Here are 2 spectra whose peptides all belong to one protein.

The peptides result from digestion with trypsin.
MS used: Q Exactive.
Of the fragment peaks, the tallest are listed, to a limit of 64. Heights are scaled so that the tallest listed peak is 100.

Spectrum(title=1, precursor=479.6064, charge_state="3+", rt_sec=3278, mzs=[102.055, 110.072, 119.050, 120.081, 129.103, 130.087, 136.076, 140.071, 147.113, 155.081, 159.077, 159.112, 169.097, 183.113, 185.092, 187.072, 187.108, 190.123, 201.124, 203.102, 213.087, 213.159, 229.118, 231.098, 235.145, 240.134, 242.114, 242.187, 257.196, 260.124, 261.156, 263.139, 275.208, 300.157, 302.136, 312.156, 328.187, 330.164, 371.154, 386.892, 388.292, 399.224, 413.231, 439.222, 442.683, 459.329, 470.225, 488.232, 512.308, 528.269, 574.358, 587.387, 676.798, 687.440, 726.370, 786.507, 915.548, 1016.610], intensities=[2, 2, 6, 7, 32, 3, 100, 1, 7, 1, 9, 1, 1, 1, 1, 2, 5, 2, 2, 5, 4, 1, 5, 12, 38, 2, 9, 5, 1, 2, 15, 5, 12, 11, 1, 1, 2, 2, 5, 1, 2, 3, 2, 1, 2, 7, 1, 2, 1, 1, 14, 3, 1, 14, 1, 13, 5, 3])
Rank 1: YVSATEVIDALKK
Est. probability: 99%
Marked peaks:
- 147.113: y1
- 275.208: y2
- 388.292: y3
- 459.329: y4
- 574.358: y5
- 687.440: y6
- 786.507: y7
- 915.548: y8
- 263.139: b2
- 129.103: y1-H2O
- 130.087: y1-NH3
- 257.196: y2-H2O
- 235.145: a2
- 159.077: SA internal
- 159.112: VS-CO internal
- 169.097: VS-H2O internal
- 187.072: DA internal
- 187.108: VS internal
- 201.124: EV-CO internal
- 203.102: TE-CO internal
- 213.087: TE-H2O internal
- 213.159: VI internal
- 229.118: EV internal
- 231.098: TE internal
- 242.114: SAT-H2O internal
- 242.187: LK internal
- 260.124: SAT internal
- 300.157: IDA internal
- 302.136: ATE internal
- 312.156: TEV-H2O internal
- 328.187: VID internal
- 330.164: TEV internal
- 399.224: VIDA internal
- 102.055: immonium E
- 136.076: immonium Y

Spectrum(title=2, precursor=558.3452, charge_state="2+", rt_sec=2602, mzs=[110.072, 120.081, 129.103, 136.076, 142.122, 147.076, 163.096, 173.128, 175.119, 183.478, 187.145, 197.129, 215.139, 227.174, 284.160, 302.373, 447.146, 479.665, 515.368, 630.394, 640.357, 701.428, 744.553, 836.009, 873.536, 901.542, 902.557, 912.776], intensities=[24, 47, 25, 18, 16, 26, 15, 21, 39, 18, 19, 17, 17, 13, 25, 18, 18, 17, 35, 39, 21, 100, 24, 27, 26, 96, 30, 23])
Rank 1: ITSLADVIKR
Est. probability: 99%
Marked peaks:
- 175.119: y1
- 515.368: y4
- 630.394: y5
- 701.428: y6
- 901.542: y8
- 215.139: b2
- 197.129: b2-H2O
- 284.160: b3-H2O
- 187.145: a2

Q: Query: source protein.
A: SSD domain-containing protein (HMPREF9195_00401, A0AA87NNA2, Treponema medium).

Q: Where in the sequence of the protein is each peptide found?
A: ITSLADVIKR (507-516), YVSATEVIDALKK (632-644).

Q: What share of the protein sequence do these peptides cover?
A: The protein has 922 residues and they cover 23 of them (2%).